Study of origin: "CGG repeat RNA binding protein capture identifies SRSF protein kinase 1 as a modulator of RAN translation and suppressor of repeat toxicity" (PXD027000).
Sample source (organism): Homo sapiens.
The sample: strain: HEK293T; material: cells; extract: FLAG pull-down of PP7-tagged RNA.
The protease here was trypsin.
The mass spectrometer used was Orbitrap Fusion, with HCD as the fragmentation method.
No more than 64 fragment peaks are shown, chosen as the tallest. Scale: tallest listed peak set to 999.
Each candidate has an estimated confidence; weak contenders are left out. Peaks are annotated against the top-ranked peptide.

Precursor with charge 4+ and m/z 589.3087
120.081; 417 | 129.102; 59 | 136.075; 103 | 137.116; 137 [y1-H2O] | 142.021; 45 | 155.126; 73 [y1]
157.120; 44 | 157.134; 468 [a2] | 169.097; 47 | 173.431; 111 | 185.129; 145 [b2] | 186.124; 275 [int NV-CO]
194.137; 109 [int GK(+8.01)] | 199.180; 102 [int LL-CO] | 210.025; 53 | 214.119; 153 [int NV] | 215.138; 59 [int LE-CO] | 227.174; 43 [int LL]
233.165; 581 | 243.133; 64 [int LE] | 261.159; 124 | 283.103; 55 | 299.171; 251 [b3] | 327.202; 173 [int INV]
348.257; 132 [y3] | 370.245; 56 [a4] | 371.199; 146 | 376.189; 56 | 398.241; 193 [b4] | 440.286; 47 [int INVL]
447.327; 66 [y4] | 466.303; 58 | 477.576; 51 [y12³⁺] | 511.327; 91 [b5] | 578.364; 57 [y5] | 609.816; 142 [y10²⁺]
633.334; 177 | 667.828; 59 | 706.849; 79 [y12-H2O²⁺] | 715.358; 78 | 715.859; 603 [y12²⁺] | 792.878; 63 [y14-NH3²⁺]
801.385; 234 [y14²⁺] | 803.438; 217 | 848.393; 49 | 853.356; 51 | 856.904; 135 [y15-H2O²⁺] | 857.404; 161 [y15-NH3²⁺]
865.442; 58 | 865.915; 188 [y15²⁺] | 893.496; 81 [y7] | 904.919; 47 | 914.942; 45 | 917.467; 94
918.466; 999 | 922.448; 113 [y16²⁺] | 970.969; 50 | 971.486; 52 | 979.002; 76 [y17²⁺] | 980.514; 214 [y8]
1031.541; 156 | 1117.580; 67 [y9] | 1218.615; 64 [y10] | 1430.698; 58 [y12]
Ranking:
- AINVLLEGNPDTHSWEMVGK(+8.01)K(+8.01) | 99%
PTMs: a heavy SILAC label on K20 and a heavy SILAC label on K21
Chemical formula: C91[13C]12H164N24[15N]4O32S
Calculated mass: 2353.2071 Da
Precursor error: -0.6 ppm
Matched intensity: 55%
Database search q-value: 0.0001
From protein: Ubiquitin-associated protein 2-like (UBAP2L, Q14157)
Protein positions: 82-102
Order taken from the database: A1-I2, G8-N9, P10-D11, W15-E16, G19-K20